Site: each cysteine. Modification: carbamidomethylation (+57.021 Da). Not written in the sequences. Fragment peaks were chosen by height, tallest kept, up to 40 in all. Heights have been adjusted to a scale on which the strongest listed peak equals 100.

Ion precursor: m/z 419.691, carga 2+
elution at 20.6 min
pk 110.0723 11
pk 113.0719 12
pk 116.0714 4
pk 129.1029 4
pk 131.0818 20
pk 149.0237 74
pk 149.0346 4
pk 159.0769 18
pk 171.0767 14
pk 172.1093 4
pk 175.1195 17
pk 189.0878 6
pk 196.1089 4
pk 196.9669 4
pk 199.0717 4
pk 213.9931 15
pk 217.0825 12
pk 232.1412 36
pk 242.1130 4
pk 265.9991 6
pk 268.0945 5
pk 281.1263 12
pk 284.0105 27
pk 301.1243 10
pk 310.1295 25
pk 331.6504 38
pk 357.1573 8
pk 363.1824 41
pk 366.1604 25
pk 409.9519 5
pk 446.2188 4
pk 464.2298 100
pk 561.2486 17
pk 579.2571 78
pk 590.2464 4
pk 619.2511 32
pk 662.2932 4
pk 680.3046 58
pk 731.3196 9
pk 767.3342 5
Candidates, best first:
* ASTDTMGR | 0.99
Modified residues: none | Calculated mass: 837.3651 Da | Residues whose order the peaks leave open: none
Peaks accounted for: 131.0818 [a2] | 159.0769 [b2] | 171.0767 [ST-18 internal] | 175.1195 [y1] | 189.0878 [ST internal] | 199.0717 [TD-18 internal] | 217.0825 [TD internal] | 232.1412 [y2] | 242.1130 [b3-18] | 281.1263 [y5-18^2] | 331.6504 [y6-18^2] | 363.1824 [y3] | 446.2188 [y4-18] | 464.2298 [y4] | 561.2486 [y5-18] | 579.2571 [y5] | 662.2932 [y6-18] | 680.3046 [y6] | 767.3342 [y7]

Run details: The sample was obtained from Homo sapiens. Digestion was done with trypsin. MS/MS fragmentation: HCD.